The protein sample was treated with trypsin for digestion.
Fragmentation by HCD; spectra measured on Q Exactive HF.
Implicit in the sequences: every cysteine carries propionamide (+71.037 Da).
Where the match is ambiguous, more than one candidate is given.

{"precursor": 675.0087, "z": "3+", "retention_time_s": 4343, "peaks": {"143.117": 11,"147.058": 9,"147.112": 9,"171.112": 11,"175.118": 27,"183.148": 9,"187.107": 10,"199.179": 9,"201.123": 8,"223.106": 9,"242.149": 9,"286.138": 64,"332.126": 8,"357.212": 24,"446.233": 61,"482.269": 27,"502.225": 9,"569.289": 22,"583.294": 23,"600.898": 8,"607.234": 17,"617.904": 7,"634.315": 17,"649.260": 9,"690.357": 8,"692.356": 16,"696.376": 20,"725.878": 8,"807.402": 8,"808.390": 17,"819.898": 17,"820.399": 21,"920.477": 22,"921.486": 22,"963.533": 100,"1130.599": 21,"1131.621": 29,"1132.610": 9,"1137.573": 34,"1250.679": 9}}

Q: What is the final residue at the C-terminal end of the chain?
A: Residue: arginine (R).

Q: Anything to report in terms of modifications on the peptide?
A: No modifications to list.

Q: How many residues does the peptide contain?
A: 19 residues.

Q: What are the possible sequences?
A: LGDVGMAELCPGLLHPSSR - firm

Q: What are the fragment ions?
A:
| m/z | ion |
|---|---|
| 175.118 | y1 |
| 446.233 | y4 |
| 583.294 | y5 |
| 696.376 | y6 |
| 963.533 | y9 |
| 482.269 | y9²⁺ |
| 1137.573 | y10 |
| 569.289 | y10²⁺ |
| 690.357 | y12²⁺ |
| 725.878 | y13²⁺ |
| 819.898 | y15²⁺ |
| 171.112 | b2 |
| 286.138 | b3 |
| 143.117 | a2 |
| 332.126 | int(MAE) |
| 820.399 | y15²⁺ 13C |

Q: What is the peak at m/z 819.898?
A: For m/z 819.898, the assignment is y15²⁺: the last 15 residues (GMAELCPGLLHPSSR), charge 2+.

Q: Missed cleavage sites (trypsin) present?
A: The peptide contains none.